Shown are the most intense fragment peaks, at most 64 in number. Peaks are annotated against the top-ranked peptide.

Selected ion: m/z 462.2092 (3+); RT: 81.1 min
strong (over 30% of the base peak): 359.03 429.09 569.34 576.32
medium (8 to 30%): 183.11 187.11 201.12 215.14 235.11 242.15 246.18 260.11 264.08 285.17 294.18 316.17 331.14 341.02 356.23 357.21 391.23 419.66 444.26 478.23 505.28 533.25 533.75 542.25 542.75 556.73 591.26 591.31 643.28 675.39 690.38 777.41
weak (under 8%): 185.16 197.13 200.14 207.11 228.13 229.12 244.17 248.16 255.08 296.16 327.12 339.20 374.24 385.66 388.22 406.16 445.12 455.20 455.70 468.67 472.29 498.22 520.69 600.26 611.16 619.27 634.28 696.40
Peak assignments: 246.18 (y2 +VK) | 374.24 (y3 +Q) | 505.28 (y4 +M) | 576.32 (y5 +A) | 675.39 (y6 +V) | 643.28 (y12²⁺) | 187.11 (b2 +VS) | 611.16 (b6) | 356.23 (y3-H2O) | 357.21 (y3-NH3)
Peptide: VSDAGQVVAMQVK, carrying an iron(III) ion in place of three protons (+52.911 Da) at an undetermined site
ID confidence: strong, 90%
Organism: Chlorobaculum tepidum; Observed mass: 1383.606 Da

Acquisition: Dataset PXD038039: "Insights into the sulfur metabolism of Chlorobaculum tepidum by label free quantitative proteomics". The biological material was derived from Chlorobaculum tepidum TLS. Sample details: material: whole cell lysate; time: 40 hours post incubation. The peptides come from proteins digested with trypsin. The fragments were produced by HCD.